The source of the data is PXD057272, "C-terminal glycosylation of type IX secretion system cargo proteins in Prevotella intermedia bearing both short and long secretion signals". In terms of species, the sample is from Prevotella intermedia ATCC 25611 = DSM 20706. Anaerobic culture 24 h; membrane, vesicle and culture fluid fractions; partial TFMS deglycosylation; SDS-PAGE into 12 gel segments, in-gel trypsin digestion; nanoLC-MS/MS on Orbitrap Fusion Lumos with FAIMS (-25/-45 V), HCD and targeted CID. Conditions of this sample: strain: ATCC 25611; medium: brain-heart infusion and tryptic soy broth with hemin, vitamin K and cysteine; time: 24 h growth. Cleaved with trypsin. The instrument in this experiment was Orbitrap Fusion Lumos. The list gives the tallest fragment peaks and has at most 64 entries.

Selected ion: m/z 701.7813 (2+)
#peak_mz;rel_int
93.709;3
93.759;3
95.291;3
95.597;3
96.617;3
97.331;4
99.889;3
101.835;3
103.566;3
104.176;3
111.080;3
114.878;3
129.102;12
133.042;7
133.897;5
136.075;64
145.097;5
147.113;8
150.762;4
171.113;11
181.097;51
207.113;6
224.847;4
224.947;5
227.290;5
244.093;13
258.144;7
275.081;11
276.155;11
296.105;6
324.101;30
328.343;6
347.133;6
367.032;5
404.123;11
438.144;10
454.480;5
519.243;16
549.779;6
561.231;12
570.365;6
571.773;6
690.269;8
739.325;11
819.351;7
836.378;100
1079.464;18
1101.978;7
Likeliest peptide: YC[Carbamidomethyl]NEPGYNEEK (99%)
Elemental formula: C59H83N15O23S; Calculated mass: 1401.5507 Da; Precursor mass error: -1.9 ppm; Cleavages seen: 7 of 10; Residues whose order the peaks leave open: Y1-C2, G6-Y7, N8-E9
Peak identities: 836.378 y7 | 136.075 Y immonium | 324.101 b2 | 1079.464 y9 | 519.243 y4 | 244.093 internal NE | 129.102 y1-H2O | 561.231 internal PGYNE | 739.325 y6 | 276.155 y2 | 275.081 internal C[Carbamidomethyl]N | 404.123 internal C[Carbamidomethyl]NE | 438.144 b3 | 690.269 internal PGYNEE | 147.113 y1 | 258.144 y2-H2O | 819.351 y7-NH3 | 133.042 C(cam) immonium | 296.105 a2